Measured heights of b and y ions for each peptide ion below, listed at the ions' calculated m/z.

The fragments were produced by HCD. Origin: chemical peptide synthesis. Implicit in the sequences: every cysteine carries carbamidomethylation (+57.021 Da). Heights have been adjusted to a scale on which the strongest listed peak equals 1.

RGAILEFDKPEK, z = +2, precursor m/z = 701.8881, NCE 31
m/z: 147.113; Int: 0.15 (y_1)
m/z: 276.155; Int: 0.09 (y_2)
m/z: 373.208; Int: 1.00 (y_3)
m/z: 398.251; Int: 0.05 (b_4)
m/z: 501.303; Int: 0.44 (y_4)
m/z: 511.335; Int: 0.07 (b_5)
m/z: 559.808; Int: 0.05 (y_9^2)
m/z: 564.314; Int: 0.12 (b_10^2)
m/z: 616.330; Int: 0.03 (y_5)
m/z: 628.835; Int: 0.16 (b_11^2)
m/z: 640.378; Int: 0.22 (b_6)
m/z: 763.398; Int: 0.05 (y_6)
m/z: 787.446; Int: 0.11 (b_7)
m/z: 892.441; Int: 0.01 (y_7)
m/z: 902.473; Int: 0.86 (b_8)
m/z: 1005.525; Int: 0.02 (y_8)
m/z: 1030.568; Int: 0.75 (b_9)
m/z: 1118.609; Int: 0.13 (y_9)
m/z: 1246.668; Int: 0.02 (y_11)
m/z: 1256.663; Int: 0.03 (b_11)

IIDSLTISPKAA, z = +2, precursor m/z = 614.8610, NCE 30
m/z: 161.092; Int: 0.03 (y_2)
m/z: 227.175; Int: 0.47 (b_2)
m/z: 289.187; Int: 0.09 (y_3)
m/z: 342.202; Int: 0.19 (b_3)
m/z: 386.240; Int: 0.67 (y_4)
m/z: 429.234; Int: 0.17 (b_4)
m/z: 473.272; Int: 0.48 (y_5)
m/z: 586.356; Int: 0.19 (y_6)
m/z: 643.366; Int: 0.04 (b_6)
m/z: 687.404; Int: 0.45 (y_7)
m/z: 800.488; Int: 0.16 (y_8)
m/z: 887.520; Int: 0.21 (y_9)
m/z: 1002.547; Int: 1.00 (y_10)
m/z: 1115.631; Int: 0.16 (y_11)

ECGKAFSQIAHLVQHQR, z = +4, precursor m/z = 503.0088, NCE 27
m/z: 147.417; Int: 0.01 (y_3^3)
m/z: 175.119; Int: 0.06 (y_1)
m/z: 220.622; Int: 0.06 (y_3^2)
m/z: 284.651; Int: 0.02 (y_4^2)
m/z: 290.081; Int: 0.09 (b_2)
m/z: 303.178; Int: 0.11 (y_2)
m/z: 306.507; Int: 0.07 (y_7^3)
m/z: 330.186; Int: 0.09 (y_8^3)
m/z: 334.185; Int: 0.04 (y_5^2)
m/z: 367.881; Int: 0.10 (y_9^3)
m/z: 390.727; Int: 0.11 (y_6^2)
m/z: 410.529; Int: 0.02 (b_11^3)
m/z: 410.567; Int: 0.03 (y_10^3)
m/z: 439.578; Int: 0.12 (y_11^3)
m/z: 440.236; Int: 0.20 (y_3)
m/z: 448.224; Int: 0.03 (b_12^3)
m/z: 454.700; Int: 0.02 (b_8^2)
m/z: 459.257; Int: 0.58 (y_7^2)
m/z: 488.600; Int: 0.07 (y_12^3)
m/z: 494.775; Int: 1.00 (y_8^2)
m/z: 511.242; Int: 0.01 (b_9^2)
m/z: 512.279; Int: 0.09 (y_13^3)
m/z: 546.234; Int: 0.01 (b_5)
m/z: 551.317; Int: 0.86 (y_9^2)
m/z: 554.978; Int: 0.06 (y_14^3)
m/z: 568.295; Int: 0.26 (y_4)
m/z: 569.619; Int: 0.02 (b_15^3)
m/z: 573.985; Int: 0.73 (y_15^3)
m/z: 612.305; Int: 0.01 (b_16^3)
m/z: 615.290; Int: 0.06 (b_11^2)
m/z: 615.347; Int: 0.22 (y_10^2)
m/z: 627.328; Int: 0.28 (y_16^3)
m/z: 658.863; Int: 0.38 (y_11^2)
m/z: 667.363; Int: 0.17 (y_5)
m/z: 671.832; Int: 0.02 (b_12^2)
m/z: 693.302; Int: 0.02 (b_6)
m/z: 721.366; Int: 0.02 (b_13^2)
m/z: 732.397; Int: 0.09 (y_12^2)
m/z: 767.916; Int: 0.16 (y_13^2)
m/z: 780.448; Int: 0.13 (y_6)
m/z: 908.393; Int: 0.04 (b_8)
m/z: 917.506; Int: 0.02 (y_7)
m/z: 988.544; Int: 0.01 (y_8)

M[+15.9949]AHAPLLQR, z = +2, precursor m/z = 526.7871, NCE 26
m/z: 175.119; Int: 0.07 (y_1)
m/z: 219.080; Int: 0.07 (b_2)
m/z: 303.178; Int: 0.03 (y_2)
m/z: 356.139; Int: 0.30 (b_3)
m/z: 416.262; Int: 0.02 (y_3)
m/z: 417.751; Int: 0.95 (y_7^2)
m/z: 427.176; Int: 0.31 (b_4)
m/z: 453.269; Int: 0.07 (y_8^2)
m/z: 529.346; Int: 0.02 (y_4)
m/z: 626.398; Int: 1.00 (y_5)
m/z: 637.313; Int: 0.03 (b_6)
m/z: 697.436; Int: 0.52 (y_6)
m/z: 750.397; Int: 0.04 (b_7)
m/z: 834.494; Int: 0.19 (y_7)
m/z: 878.455; Int: 0.03 (b_8)
m/z: 905.532; Int: 0.03 (y_8)

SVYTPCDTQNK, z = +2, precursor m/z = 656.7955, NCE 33
m/z: 147.113; Int: 0.03 (y_1)
m/z: 187.108; Int: 0.28 (b_2)
m/z: 261.156; Int: 0.08 (y_2)
m/z: 350.171; Int: 0.14 (b_3)
m/z: 383.163; Int: 0.01 (y_6^2)
m/z: 389.214; Int: 0.04 (y_3)
m/z: 431.690; Int: 0.45 (y_7^2)
m/z: 451.219; Int: 0.05 (b_4)
m/z: 482.214; Int: 0.05 (y_8^2)
m/z: 490.262; Int: 0.17 (y_4)
m/z: 605.289; Int: 0.13 (y_5)
m/z: 765.320; Int: 0.18 (y_6)
m/z: 862.372; Int: 1.00 (y_7)
m/z: 963.420; Int: 0.22 (y_8)
m/z: 1126.483; Int: 0.13 (y_9)

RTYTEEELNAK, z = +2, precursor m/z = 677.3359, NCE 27
m/z: 147.113; Int: 0.31 (y_1)
m/z: 218.150; Int: 0.47 (y_2)
m/z: 332.193; Int: 0.27 (y_3)
m/z: 445.277; Int: 0.20 (y_4)
m/z: 455.201; Int: 0.12 (b_7^2)
m/z: 604.283; Int: 0.17 (b_10^2)
m/z: 651.310; Int: 0.18 (b_5)
m/z: 780.352; Int: 0.22 (b_6)
m/z: 909.395; Int: 1.00 (b_7)
m/z: 1022.479; Int: 0.58 (b_8)
m/z: 1136.522; Int: 0.54 (b_9)
m/z: 1207.559; Int: 0.47 (b_10)